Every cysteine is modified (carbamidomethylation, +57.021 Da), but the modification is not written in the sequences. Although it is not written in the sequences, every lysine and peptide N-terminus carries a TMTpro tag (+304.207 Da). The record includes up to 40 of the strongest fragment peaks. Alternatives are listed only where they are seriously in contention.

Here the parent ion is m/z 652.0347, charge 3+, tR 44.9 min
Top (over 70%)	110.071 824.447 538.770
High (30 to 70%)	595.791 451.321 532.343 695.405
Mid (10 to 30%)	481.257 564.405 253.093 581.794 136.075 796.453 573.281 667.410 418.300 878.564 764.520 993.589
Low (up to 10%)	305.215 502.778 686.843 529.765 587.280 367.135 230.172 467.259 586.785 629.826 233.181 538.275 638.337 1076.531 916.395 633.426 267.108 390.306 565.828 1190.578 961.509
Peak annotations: y1 at 451.321 | y2 at 564.405 | y4 at 764.520 | y5 at 878.564 | y6 at 993.589 | y7²⁺ at 565.828 | b1 at 418.300 | b2 at 532.343 | b3 at 695.405 | b4 at 824.447 | b5 at 961.509 | b5²⁺ at 481.257 | b6 at 1076.531 | b6²⁺ at 538.770 | b7 at 1190.578 | b7²⁺ at 595.791 | y3-H2O at 633.426 | b6-H2O²⁺ at 529.765 | b7-H2O²⁺ at 586.785 | b7-NH3²⁺ at 587.280 | b9-H2O²⁺ at 686.843 | a1 at 390.306 | a3 at 667.410 | a4 at 796.453 | int HD at 253.093 | int EH at 267.108 | int HDN at 367.135 | immonium H at 110.071 | immonium Y at 136.075 | cleaved tag at 305.215
Proposed peptides:
  LNYEHDNISLK (confidence 99%)
Modified residues: only the fixed ones | Formula: C75[13C]14H142N18[15N]4O26 | Explained intensity: 89% | Bonds covered: 9 of 10 | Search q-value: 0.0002 | Taxon: Homo sapiens | Measured neutral mass: 1953.082 Da

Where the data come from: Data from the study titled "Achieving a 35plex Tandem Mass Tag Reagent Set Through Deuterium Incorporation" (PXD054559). The sample comes from Homo sapiens. Recorded for this sample: material: cells. For digestion, trypsin was used. Which fragmentation method? HCD.